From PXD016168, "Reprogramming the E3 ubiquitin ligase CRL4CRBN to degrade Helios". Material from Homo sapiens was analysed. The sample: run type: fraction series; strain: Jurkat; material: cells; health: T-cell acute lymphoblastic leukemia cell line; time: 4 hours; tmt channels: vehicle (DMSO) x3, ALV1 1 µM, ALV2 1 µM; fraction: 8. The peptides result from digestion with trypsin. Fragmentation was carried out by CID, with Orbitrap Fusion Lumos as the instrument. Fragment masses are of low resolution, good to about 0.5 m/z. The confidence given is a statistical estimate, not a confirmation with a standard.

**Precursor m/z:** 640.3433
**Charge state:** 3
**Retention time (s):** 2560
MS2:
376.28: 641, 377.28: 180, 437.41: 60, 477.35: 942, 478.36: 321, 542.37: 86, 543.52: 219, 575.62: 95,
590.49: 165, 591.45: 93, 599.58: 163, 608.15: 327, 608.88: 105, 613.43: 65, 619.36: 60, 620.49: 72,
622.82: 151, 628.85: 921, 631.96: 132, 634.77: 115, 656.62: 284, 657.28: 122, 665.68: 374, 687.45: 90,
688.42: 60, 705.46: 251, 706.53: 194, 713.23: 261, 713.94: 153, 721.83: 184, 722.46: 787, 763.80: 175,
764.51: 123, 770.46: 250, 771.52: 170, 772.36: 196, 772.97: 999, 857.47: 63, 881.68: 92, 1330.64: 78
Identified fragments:
ion	m/z
y1	376.28
y2	477.35
y3	590.49
y4	705.46
y9(2+)	575.62
b4	542.37
b6	770.46
b7	857.47
b10(2+)	543.52
b11(2+)	608.15
b12(2+)	665.68
b13(2+)	721.83
b14(2+)	772.36
y4-18	687.45
y6-18(2+)	437.41
b12-18(2+)	656.62
a5	613.43
y1 iso1	377.28
y2 iso1	478.36
Best match: [TMT6plex]-PGGTVESGNGEDLTK[TMT6plex], 99%
Modified residues: a TMT 6/10/11-plex tag on the N-terminus and a TMT 6/10/11-plex tag on K15
Calculated monoisotopic mass: 1918.0049 Da
Precursor error: +1.6 ppm
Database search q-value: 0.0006
Species: Homo sapiens
Neutral mass: 1918.008 Da